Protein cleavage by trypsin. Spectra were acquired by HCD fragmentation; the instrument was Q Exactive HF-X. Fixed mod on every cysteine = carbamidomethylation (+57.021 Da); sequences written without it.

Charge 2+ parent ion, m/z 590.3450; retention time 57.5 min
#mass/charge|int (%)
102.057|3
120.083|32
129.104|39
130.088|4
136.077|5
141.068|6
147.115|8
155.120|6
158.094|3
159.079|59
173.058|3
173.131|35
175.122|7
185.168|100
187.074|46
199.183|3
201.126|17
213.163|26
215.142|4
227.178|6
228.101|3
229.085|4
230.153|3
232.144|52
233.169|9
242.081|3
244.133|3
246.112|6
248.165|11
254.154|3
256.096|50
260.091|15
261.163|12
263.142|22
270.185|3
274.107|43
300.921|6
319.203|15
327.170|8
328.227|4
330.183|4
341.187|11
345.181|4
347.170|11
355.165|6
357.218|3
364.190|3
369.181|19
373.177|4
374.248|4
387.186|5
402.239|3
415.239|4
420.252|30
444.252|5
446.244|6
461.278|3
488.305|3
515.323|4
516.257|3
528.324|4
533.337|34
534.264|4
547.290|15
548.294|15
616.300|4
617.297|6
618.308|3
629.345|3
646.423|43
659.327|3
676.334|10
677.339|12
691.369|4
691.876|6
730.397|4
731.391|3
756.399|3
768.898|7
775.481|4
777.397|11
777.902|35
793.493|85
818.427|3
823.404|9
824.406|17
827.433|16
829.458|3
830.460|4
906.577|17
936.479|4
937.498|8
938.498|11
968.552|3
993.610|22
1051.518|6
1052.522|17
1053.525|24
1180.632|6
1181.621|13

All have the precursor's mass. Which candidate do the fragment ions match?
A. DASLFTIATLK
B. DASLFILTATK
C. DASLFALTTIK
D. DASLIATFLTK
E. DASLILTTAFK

Pick B, DASLFILTATK.

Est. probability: 99%
Assigned peaks: immonium F at 120.083, y(1)-H2O at 129.104, y(1)-NH3 at 130.088, y(1) at 147.115, a(2) at 159.079, int(SL-CO) at 173.131, b(2) at 187.074, int(IL-CO) at 199.183, int(SL) at 201.126, int(LT) at 215.142, int(IL) at 227.178, y(2)-H2O at 230.153, int(LF-CO) at 233.169, a(3) at 246.112, y(2) at 248.165, b(3)-H2O at 256.096, int(LF) at 261.163, b(3) at 274.107, y(3) at 319.203, int(ILT) at 328.227, b(4)-H2O at 369.181, int(LFI) at 374.248, y(4)-H2O at 402.239, y(4) at 420.252, y(9)-H2O++ at 488.305, y(5)-H2O at 515.323, b(5)-H2O at 516.257, y(5) at 533.337, b(5) at 534.264, y(6) at 646.423, y(7)-H2O at 775.481, y(7) at 793.493, y(8) at 906.577, y(9) at 993.610